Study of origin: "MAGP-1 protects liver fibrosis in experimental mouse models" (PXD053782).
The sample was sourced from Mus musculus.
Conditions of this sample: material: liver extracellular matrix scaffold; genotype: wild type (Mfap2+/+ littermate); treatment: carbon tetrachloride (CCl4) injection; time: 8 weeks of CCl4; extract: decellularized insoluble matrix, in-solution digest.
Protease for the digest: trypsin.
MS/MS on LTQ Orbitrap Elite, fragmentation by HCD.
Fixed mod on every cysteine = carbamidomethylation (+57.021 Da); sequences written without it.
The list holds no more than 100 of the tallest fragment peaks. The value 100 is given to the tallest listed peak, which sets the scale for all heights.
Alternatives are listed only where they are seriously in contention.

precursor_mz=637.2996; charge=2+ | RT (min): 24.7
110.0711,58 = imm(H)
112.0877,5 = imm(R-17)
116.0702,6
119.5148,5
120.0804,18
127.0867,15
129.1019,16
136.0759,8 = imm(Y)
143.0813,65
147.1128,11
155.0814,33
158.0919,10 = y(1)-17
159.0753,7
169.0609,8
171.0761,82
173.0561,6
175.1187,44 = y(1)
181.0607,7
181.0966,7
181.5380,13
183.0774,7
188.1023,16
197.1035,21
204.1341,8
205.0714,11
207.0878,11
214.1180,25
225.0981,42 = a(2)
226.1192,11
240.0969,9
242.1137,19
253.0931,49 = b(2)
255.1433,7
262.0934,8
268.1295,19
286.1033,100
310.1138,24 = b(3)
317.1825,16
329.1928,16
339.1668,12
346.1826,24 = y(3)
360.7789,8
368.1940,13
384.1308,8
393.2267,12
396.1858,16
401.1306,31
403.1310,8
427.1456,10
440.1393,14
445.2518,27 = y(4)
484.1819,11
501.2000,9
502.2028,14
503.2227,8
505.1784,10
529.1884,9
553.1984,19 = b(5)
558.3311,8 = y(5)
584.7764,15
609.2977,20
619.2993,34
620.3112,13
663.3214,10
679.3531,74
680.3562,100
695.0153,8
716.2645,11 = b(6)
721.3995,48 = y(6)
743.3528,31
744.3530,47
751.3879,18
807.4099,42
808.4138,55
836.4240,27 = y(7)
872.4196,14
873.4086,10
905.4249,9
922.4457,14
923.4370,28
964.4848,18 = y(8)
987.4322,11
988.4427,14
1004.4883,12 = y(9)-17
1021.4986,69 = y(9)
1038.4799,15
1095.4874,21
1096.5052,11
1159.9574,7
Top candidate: S[+27.9949]HGQDYLVGNR [low] / [+27.9949]-SHGQDYLVGNR [very low]
Too few site-determining ions to place the modification firmly.